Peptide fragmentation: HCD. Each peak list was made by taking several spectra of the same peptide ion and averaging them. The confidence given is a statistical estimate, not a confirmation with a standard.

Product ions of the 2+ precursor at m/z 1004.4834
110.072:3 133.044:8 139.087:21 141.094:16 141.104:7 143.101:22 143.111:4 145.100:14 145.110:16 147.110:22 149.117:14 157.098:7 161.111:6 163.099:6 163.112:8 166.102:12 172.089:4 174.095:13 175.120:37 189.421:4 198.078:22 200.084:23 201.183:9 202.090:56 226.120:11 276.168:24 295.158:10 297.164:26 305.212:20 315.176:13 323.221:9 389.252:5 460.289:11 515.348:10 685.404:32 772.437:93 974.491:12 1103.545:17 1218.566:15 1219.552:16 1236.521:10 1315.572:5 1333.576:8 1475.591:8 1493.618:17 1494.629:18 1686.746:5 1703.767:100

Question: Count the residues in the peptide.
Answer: Residues: 15.

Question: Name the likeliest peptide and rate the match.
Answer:
1. [+304.2054]-PLC[+57.0215]DDESDSPQAITR [0.99]

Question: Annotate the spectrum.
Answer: 175.120 y1, 276.168 y2, 389.252 y3, 460.289 y4, 685.404 y6, 772.437 y7, 974.491 y9, 1103.545 y10, 1218.566 y11, 1333.576 y12, 1493.618 y13, 515.348 b2, 1236.521 b8, 1315.572 y12-H2O, 1475.591 y13-H2O, 133.044 imm. C(cam), 305.212 tag ion, 1219.552 y11 iso1, 1494.629 y13 iso1

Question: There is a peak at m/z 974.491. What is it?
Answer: The ion y9 accounts for m/z 974.491: the last 9 residues (SDSPQAITR), charge 1+.

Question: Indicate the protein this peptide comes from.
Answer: Aerobic glycerol-3-phosphate dehydrogenase (glpD, P13035), residues 318 to 332.